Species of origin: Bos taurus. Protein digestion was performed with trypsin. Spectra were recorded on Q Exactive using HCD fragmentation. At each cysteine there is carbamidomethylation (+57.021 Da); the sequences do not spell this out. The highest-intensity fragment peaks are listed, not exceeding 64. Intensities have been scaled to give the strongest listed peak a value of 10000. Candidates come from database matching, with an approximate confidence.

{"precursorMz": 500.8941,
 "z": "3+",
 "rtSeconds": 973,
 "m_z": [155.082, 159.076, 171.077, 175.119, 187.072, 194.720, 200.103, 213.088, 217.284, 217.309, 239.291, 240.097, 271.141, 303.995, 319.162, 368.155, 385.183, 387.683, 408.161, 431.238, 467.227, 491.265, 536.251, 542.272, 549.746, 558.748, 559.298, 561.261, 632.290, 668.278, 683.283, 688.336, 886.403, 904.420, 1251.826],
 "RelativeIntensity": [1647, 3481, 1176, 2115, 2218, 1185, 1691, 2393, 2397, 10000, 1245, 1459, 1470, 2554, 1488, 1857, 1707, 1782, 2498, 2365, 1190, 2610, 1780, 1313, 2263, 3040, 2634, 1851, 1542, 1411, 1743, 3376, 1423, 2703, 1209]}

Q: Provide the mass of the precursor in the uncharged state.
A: Neutral mass = 3 × (m/z − 1.00728) = 1499.660 Da.

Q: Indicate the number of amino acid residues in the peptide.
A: 14 residues long.

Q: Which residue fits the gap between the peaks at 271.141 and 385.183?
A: The two peaks differ by 114.042; this matches asparagine (N), residue mass 114.043.

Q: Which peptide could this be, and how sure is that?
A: GAAANPDSEEQQQR
Assignment confidence: 99%

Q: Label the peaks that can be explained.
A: y5 688.336 | y9^2 558.748 | y7 904.420 | y4 559.298 | y3 431.238 | y9-H2O^2 549.746 | y1 175.119 | b5-NH3 368.155 | b5 385.183 | b3 200.103 | b4 271.141 | y7-H2O 886.403 | y4-NH3 542.272